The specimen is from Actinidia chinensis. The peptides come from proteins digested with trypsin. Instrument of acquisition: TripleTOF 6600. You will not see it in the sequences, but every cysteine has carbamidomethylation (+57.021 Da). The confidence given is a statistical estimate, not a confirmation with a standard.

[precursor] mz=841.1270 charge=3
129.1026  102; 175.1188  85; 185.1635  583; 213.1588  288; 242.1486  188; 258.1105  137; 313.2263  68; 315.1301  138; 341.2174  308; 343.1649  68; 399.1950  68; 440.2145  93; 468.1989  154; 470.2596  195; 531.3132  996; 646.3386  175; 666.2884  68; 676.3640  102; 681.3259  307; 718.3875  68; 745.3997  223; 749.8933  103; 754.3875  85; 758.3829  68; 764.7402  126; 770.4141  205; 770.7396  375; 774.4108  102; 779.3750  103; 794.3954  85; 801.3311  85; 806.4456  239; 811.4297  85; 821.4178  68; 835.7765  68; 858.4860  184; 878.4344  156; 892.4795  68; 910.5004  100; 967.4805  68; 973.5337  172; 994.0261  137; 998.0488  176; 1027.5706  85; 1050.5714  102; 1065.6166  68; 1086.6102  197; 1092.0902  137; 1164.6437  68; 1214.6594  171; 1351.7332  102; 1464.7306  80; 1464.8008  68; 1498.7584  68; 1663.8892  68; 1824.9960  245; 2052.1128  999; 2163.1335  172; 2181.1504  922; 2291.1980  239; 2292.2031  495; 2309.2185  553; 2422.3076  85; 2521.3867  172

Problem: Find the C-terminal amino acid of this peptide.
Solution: It is lysine (K).

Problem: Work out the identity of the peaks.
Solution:
ion	m/z
y5	531.3132
y6 +D	646.3386
y7 +V	745.3997
y8 +I	858.4860
y9 +D	973.5337
y10 +L	1086.6102
y11 +Q	1214.6594
y12 +H	1351.7332
y12++	676.3640
y13++ +F	749.8933
y14++ +L	806.4456
y16 +NV	1824.9960
y18++ +GL	998.0488
y19 +G	2052.1128
y20 +E	2181.1504
y21 +Q	2309.2185
y21+++	770.4141
y22 +L	2422.3076
b2 +VL	213.1588
b3 +Q	341.2174
b4 +E	470.2596
b8	811.4297
b9 +V	910.5004
b13++	718.3875
b15 +LD	1663.8892
y1-H2O	129.1026
y20-H2O	2163.1335
y21-H2O	2291.1980
y21-NH3	2292.2031
b8-NH3	794.3954
b9-H2O	892.4795
a2	185.1635
a3	313.2263
int(LQ)	242.1486
int(QE)	258.1105
int(QEG)	315.1301

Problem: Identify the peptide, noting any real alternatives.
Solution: {"VLQEGGLNVLFHQLDIVDPSSIK": "near certain"}